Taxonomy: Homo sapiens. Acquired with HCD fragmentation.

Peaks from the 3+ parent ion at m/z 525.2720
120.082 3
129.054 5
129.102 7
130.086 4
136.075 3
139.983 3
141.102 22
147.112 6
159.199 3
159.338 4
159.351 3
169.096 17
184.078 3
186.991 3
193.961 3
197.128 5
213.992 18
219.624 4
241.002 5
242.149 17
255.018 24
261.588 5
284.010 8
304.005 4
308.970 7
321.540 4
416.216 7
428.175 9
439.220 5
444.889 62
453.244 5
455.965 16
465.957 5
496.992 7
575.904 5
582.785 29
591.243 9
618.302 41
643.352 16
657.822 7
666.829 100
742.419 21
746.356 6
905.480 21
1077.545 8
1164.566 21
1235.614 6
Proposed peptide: GAIPASGDYVARPGDK [firm]
Modifications: none
Elemental formula: C68H108N20O23
Precursor error: +2.9 ppm
Source protein: SAGA-associated factor 29 (SGF29, Q96ES7)
Protein positions: 146-161
Species: Homo sapiens
Precursor neutral mass: 1572.794 Da
Identified fragments: y13++ 666.829; y13+++ 444.889; y12++ 618.302; y11++ 582.785; internal PA-CO 141.102; y7 742.419; y8 905.480; y11 1164.566; internal PA 169.096; b3 242.149; y6 643.352; internal PASGDY 591.243; internal PASGD 428.175; y13-H2O++ 657.822; y4 416.216; y1-H2O 129.102; y12 1235.614; y1 147.112; y8++ 453.244; y1-NH3 130.086; imm Y 136.075